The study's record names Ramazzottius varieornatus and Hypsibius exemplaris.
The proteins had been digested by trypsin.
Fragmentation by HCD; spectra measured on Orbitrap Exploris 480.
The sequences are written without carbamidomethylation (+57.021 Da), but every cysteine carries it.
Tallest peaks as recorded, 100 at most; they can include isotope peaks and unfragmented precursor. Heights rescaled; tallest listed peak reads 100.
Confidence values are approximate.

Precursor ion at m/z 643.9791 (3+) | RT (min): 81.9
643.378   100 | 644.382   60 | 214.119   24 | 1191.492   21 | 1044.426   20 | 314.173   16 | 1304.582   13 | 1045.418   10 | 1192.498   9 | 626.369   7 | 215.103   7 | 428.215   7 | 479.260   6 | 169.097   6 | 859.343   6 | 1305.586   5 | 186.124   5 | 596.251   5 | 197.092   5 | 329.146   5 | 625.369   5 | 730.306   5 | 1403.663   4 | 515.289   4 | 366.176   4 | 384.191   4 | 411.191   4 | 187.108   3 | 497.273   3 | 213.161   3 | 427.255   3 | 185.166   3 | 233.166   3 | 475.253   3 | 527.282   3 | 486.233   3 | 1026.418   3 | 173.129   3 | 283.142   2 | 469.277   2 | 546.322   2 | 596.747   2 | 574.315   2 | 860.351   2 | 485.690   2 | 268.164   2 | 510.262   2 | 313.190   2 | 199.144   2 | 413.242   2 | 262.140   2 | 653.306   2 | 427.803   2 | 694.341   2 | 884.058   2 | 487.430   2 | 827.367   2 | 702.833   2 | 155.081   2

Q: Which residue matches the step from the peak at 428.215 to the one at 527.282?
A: A gap of 99.067 fits valine (V), residue mass 99.068.

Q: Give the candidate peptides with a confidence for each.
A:
1. VNVDVVLFGQEEDSHDK [99%]

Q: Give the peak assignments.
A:
185.166: int(VL-CO)
186.124: a2
187.108: int(VD-CO)
197.092: b2-NH3
199.144: int(VV)
213.161: int(VL)
214.119: b2
215.103: int(VD)
262.140: y2
313.190: b3
314.173: int(VDV)
329.146: int(NVD)
411.191: b4-NH3
413.242: int(VDVV)
427.255: int(DVVL)
428.215: b4
485.690: y8-NH3^2
486.233: y4
510.262: b5-NH3
527.282: b5
596.251: y10^2
596.747: y10^2+i
730.306: y6
859.343: y7
860.351: y7+i
1026.418: y9-H2O
1044.426: y9
1191.492: y10
1192.498: y10+i
1304.582: y11
1305.586: y11+i
1403.663: y12

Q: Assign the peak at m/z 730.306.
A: The ion y6 accounts for m/z 730.306: the last 6 residues (EDSHDK), charge 1+.

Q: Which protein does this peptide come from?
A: 26S proteasome non-ATPase regulatory subunit 4 (RvY_04239-1, A0A1D1UR02, Ramazzottius varieornatus), residues 135 to 151.

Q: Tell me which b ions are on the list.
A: b2, b3, b4 and b5.